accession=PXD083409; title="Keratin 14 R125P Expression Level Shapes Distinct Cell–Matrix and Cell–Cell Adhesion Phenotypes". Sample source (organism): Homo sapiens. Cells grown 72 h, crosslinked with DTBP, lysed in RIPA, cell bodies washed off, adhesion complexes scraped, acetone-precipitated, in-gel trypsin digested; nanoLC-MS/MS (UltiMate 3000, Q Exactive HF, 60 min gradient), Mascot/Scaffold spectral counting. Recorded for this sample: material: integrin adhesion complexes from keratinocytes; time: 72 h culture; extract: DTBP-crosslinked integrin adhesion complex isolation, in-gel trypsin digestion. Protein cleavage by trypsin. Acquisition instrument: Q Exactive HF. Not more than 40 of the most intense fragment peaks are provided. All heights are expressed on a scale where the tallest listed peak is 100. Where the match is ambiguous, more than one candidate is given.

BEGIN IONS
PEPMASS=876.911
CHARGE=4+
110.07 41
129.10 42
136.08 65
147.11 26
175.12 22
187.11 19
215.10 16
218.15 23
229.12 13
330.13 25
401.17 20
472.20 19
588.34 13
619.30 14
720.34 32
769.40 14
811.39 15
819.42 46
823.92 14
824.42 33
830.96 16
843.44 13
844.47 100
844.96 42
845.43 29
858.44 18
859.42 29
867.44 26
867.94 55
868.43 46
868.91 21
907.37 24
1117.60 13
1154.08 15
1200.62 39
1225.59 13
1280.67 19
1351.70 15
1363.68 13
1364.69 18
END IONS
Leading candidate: HGM(diox)TLTSM(ox)YQNSNIQIHHYPNGIVTVNC(cam)AR
Confidence in the match: unlikely
Observed mass: 3503.615 Da
Peak assignments:
* 110.07 = Imm-H
* 136.08 = Imm-Y
* 175.12 = y1
* 619.30 = y5
* 720.34 = y6
* 819.42 = y7
* 867.44 = y15-NH3++
* 907.37 = b8
* 1154.08 = y20++
* 1200.62 = y11
* 1363.68 = y12
* 1364.69 = y12 iso1